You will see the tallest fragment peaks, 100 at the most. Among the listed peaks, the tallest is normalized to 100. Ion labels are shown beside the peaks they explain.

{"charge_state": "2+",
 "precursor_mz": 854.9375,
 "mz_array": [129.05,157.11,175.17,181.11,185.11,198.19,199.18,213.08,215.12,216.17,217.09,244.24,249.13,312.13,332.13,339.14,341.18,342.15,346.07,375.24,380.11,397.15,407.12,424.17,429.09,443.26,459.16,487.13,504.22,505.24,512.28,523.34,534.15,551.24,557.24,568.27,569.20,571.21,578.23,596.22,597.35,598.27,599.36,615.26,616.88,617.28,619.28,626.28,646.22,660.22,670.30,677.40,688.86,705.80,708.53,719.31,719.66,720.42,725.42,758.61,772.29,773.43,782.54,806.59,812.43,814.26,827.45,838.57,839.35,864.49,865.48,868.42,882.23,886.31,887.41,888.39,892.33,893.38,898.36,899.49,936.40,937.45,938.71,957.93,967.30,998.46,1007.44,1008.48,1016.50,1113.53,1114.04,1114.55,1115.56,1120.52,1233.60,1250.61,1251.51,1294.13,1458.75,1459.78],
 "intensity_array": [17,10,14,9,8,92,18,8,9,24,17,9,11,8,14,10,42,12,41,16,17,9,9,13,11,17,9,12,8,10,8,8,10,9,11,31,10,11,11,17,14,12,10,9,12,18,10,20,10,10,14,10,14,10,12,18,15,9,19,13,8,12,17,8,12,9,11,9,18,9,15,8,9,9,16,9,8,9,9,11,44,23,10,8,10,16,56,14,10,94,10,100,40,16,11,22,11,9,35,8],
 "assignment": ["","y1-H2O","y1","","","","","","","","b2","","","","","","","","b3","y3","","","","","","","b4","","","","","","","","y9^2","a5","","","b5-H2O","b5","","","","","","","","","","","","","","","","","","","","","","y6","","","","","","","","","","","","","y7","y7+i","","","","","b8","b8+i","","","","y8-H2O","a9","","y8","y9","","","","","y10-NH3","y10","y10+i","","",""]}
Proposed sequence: TDEIHPENVWLLSR - secure, 99%
Monoisotopic mass: 1707.8580 Da
Precursor error: +1.4 ppm
Explained intensity: 30%
Backbone bonds with an ion: 9 of 13
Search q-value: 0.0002
Protein: Cyanophycin synthetase (Tery_1965, Q113V7)
Residues: 405-418
Neutral mass: 1707.860 Da

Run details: Sample species: Trichodesmium erythraeum IMS101. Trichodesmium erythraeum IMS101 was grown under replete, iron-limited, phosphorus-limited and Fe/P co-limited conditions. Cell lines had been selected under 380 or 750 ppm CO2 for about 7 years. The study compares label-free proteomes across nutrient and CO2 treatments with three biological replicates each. Sample details: strain: IMS101. The protease here was trypsin. Source instrument: Orbitrap Fusion. Fragments were measured at unit resolution, so match them within 0.5 m/z.